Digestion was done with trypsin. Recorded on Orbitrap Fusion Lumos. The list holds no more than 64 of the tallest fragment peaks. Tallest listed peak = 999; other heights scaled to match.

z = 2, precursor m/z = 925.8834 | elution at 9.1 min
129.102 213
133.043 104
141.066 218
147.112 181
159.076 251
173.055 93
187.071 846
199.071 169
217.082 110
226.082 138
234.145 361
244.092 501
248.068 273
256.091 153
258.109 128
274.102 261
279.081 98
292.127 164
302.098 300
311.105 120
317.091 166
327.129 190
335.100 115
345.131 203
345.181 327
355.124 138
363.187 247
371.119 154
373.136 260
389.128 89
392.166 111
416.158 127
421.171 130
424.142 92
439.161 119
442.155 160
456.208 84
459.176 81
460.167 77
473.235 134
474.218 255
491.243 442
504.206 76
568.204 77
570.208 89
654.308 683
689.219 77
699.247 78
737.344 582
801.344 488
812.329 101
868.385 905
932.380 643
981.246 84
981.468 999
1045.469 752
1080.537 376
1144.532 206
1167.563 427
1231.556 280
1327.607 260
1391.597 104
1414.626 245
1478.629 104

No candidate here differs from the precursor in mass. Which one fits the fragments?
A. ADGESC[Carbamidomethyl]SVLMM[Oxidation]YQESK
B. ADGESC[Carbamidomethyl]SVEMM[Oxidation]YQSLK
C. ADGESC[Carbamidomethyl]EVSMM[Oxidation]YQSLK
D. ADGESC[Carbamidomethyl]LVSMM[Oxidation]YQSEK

ADGESC[Carbamidomethyl]SVLMM[Oxidation]YQESK, candidate A. Totals of matched b and y ions: 16 for A, 10 for B, 8 for C and 13 for D.

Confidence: 95%
Peaks accounted for:
| m/z | ion |
|---|---|
| 147.112 | y1+ |
| 234.145 | y2+ |
| 363.187 | y3+ |
| 491.243 | y4+ |
| 654.308 | y5+ |
| 801.344 | y6+ |
| 932.380 | y7+ |
| 1045.469 | y8+ |
| 1144.532 | y9+ |
| 1231.556 | y10+ |
| 1391.597 | y11+ |
| 1478.629 | y12+ |
| 187.071 | b2+ |
| 244.092 | b3+ |
| 373.136 | b4+ |
| 460.167 | b5+ |
| 129.102 | y1-H2O+ |
| 473.235 | y4-H2O+ |
| 474.218 | y4-NH3+ |
| 737.344 | y6-CH4SO+ |
| 868.385 | y7-CH4SO+ |
| 981.468 | y8-CH4SO+ |
| 1080.537 | y9-CH4SO+ |
| 1167.563 | y10-CH4SO+ |
| 1327.607 | y11-CH4SO+ |
| 1414.626 | y12-CH4SO+ |
| 226.082 | b3-H2O+ |
| 355.124 | b4-H2O+ |
| 442.155 | b5-H2O+ |
| 689.219 | b7-H2O+ |
| 159.076 | a2+ |
| 173.055 | internal-DG |
| 199.071 | internal-ES-H2O |
| 217.082 | internal-ES |
| 248.068 | internal-SC[Carbamidomethyl] |
| 256.091 | internal-GES-H2O |
| 258.109 | internal-QE |
| 274.102 | internal-GES |
| 279.081 | internal-MM[Oxidation] |
| 292.127 | internal-YQ |
| 302.098 | internal-DGE |
| 311.105 | internal-M[Oxidation]Y |
| 317.091 | internal-SC[Carbamidomethyl]S-H2O |
| 335.100 | internal-SC[Carbamidomethyl]S |
| 389.128 | internal-DGES |
| 392.166 | internal-LMM[Oxidation] |
| 421.171 | internal-YQE |
| 439.161 | internal-M[Oxidation]YQ |
| 568.204 | internal-M[Oxidation]YQE |
| 570.208 | internal-MM[Oxidation]YQ |
| 133.043 | Imm-C(cam) |